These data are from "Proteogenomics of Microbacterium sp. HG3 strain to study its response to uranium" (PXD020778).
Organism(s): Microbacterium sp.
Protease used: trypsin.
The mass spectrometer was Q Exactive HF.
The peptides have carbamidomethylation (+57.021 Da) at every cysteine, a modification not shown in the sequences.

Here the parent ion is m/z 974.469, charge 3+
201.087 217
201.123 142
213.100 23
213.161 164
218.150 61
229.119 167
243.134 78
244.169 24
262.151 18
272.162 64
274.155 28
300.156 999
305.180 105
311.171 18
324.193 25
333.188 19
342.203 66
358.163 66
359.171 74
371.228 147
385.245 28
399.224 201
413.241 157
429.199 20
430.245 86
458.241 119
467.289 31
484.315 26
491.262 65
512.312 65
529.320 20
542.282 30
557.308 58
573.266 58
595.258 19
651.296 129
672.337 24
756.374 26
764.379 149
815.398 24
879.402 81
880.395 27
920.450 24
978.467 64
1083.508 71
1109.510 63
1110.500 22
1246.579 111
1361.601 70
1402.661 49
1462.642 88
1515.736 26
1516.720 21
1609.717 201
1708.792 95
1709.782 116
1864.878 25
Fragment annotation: y2 +AK 218.150 | y3 +S 305.180 | y4 +W 491.262 | y5 +C 651.296 | y6 +I 764.379 | y7 +D 879.402 | y8 +V 978.467 | y9 +M 1109.510 | y10 +H 1246.579 | y11 +D 1361.601 | y12 +T 1462.642 | y13 +F 1609.717 | y14 +V 1708.792 | y16 +GV 1864.878 | y19²⁺ +PGF 1083.508 | b3 +VAE 300.156 | b4 +V 399.224 | b5 +L 512.312 | b7 +ED 756.374 | y2-NH3 201.123 | y25-H2O²⁺ 1402.661 | a3 272.162 | a4 371.228 | a5 484.315 | int(AE) 201.087 | int(VL) 213.161 | int(EV) 229.119 | int(LE) 243.134 | int(EVL-H2O) 324.193 | int(EVL) 342.203 | int(LED) 358.163 | int(PGFG) 359.171 | int(AEVL) 413.241 | int(PGFGV) 458.241 | int(PGFGVV) 557.308 | y14+i 1709.782
Top hit: VAEVLEDPGFGVVFTDHMVDICWSAK, secure, 98%
Modified residues: only the fixed ones | Elemental formula: C132H197N31O40S2 | Share of listed intensity explained: 88% | Backbone bonds with an ion: 18 of 25 | Measured neutral mass: 2920.385 Da | Residues whose order the peaks leave open: V1-E3, E6-D7, P8-F10, G11-V12, A25-K26